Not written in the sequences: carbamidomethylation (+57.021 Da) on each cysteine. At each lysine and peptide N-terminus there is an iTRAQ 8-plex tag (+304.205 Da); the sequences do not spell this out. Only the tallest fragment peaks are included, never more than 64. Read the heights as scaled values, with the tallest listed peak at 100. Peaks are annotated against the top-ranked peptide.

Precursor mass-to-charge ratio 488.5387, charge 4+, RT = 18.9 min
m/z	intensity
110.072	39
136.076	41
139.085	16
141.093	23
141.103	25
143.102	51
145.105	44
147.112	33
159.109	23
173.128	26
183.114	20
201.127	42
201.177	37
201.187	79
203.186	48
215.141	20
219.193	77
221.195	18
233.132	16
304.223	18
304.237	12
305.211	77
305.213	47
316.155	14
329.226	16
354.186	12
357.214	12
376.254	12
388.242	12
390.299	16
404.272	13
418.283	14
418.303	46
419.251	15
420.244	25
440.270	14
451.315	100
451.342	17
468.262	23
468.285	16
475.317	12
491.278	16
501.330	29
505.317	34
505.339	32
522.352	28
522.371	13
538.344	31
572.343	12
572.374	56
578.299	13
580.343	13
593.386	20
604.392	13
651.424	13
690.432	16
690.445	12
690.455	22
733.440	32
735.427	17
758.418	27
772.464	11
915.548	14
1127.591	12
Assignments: 451.315 y1, 522.352 y2, 593.386 y3, 690.445 y4, 418.303 b1, 505.339 b2, 604.392 b3, 733.440 b4, 915.548 b6-H2O, 390.299 a1, 305.211 whole tag
Peptide call: LSVEVTVQTPAAK
Probability correct: 99%
Calculated monoisotopic mass: 1950.1611 Da
Mass error: -18.1 ppm
Bond coverage: 8 of 12
Measured neutral mass: 1950.126 Da

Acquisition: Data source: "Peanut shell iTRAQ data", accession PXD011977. Species sampled: Arachis hypogaea. Experimental condition: run type: fraction series; material: shell; extract: high-pH reversed-phase peptide fraction; itraq channels: mixed treatment conditions. Enzyme used for proteolysis: trypsin. The peptides were measured on TripleTOF 5600.